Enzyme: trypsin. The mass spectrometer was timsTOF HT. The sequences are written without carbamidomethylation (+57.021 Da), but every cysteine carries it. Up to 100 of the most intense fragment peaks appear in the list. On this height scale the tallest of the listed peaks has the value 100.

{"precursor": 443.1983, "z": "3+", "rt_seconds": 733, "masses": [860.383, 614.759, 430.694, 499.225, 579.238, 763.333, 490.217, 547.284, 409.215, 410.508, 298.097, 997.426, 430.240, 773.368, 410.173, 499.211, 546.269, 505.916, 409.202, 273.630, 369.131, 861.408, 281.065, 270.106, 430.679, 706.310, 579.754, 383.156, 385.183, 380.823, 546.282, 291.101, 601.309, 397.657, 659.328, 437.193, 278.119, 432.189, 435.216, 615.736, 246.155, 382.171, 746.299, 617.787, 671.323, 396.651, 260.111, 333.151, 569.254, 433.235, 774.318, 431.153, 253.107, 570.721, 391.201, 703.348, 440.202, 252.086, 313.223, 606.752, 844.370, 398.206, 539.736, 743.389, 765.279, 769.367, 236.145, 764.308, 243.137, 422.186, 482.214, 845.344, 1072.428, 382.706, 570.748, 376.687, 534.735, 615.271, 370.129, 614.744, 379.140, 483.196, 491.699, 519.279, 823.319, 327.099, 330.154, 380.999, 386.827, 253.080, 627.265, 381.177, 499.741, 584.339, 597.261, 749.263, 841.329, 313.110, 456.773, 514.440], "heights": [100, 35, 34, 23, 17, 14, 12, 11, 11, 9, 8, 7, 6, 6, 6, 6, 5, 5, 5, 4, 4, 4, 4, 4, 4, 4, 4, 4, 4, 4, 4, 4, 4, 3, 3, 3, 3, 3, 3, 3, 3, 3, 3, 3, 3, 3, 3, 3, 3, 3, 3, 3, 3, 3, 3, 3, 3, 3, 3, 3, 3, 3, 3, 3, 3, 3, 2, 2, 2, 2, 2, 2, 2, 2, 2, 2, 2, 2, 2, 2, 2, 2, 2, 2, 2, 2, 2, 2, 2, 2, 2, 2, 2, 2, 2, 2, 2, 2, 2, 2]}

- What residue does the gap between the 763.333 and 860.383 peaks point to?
  The difference is 97.050, which corresponds to proline (P), residue mass 97.053.

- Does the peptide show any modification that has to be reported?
  None.

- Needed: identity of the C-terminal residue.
  Arginine, symbol R.

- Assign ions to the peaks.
  860.38 [y7] | 614.76 [y10++] | 430.69 [y7++] | 499.23 [y8++] | 579.24 [y9++] | 763.33 [y6] | 409.22 [y3] | 298.10 [int. CH] | 997.43 [y8] | 410.17 [y10+++] | 369.13 [int. ACH] | 706.31 [y5] | 546.28 [y4] | 437.19 [p-H2O+++] | 246.16 [y2] | 382.17 [y6++] | 746.30 [y6-NH3] | 333.15 [y8+++] | 570.72 [y9-NH3++] | 764.31 [b7-H2O] | 422.19 [y7-NH3++]

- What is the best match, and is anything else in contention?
  1. VACHPGCHYAR | 99%